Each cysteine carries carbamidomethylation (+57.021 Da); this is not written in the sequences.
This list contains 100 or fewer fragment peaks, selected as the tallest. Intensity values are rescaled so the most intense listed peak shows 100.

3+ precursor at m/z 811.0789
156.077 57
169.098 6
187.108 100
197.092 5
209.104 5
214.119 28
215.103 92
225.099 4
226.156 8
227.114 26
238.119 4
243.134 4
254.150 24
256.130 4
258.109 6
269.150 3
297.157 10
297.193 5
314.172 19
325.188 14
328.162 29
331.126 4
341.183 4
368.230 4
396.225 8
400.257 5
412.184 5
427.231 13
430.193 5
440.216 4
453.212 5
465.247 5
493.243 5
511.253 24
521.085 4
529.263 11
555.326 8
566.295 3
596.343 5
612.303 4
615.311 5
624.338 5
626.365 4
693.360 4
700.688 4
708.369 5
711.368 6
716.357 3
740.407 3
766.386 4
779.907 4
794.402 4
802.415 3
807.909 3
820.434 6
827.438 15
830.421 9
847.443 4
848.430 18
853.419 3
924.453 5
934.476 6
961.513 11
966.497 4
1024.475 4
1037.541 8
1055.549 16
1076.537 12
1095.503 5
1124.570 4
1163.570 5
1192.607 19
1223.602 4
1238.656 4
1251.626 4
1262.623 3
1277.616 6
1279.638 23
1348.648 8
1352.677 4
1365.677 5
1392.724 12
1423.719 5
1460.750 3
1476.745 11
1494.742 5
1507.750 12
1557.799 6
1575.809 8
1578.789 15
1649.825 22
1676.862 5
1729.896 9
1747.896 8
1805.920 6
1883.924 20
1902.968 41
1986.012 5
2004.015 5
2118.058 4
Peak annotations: 156.077 = y1 +H, 227.114 = y2 +A, 328.162 = y3 +T, 427.231 = y4 +V, 214.119 = y4++, 555.326 = y5 +K, 626.365 = y6 +A, 740.407 = y7 +N, 827.438 = y8 +S, 1055.549 = y10 +ID, 1192.607 = y11 +H, 1279.638 = y12 +S, 1392.724 = y13 +L, 1507.750 = y14 +D, 1578.789 = y15 +A, 1649.825 = y16 +A, 1805.920 = y18 +GV, 1902.968 = y19 +P, 2004.015 = y20 +T, 2118.058 = y21 +N, 215.103 = b2 +DV, 314.172 = b3 +V, 529.263 = b5 +NT, 209.104 = y2-H2O, 924.453 = y9-H2O, 1037.541 = y10-H2O, 1262.623 = y12-NH3, 1986.012 = y20-H2O, 197.092 = b2-H2O, 511.253 = b5-H2O, 187.108 = a2, 225.099 = int SH, 238.119 = int TPG-H2O, 254.150 = int PGV, 256.130 = int TPG, 258.109 = int AAD, 325.188 = int PGVA, 396.225 = int PGVAA, 400.257 = int AKVT, 430.193 = int IDSN, 453.212 = int DLSH
Peptide candidates:
1. DVVNTPGVAADLSHIDSNAKVTAH	almost certain, 99%
Modified residues: none | Termini: one end was not made by the enzyme | Stretches of unproven order: D1-V2, G7-V8, I15-D16

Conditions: The sample derives from Caenorhabditis elegans. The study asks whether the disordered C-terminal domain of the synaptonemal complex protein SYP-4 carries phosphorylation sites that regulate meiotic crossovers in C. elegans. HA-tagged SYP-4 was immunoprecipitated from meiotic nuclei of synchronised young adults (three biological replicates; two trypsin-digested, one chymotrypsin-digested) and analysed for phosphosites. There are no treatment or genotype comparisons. The sample was digested using chymotrypsin.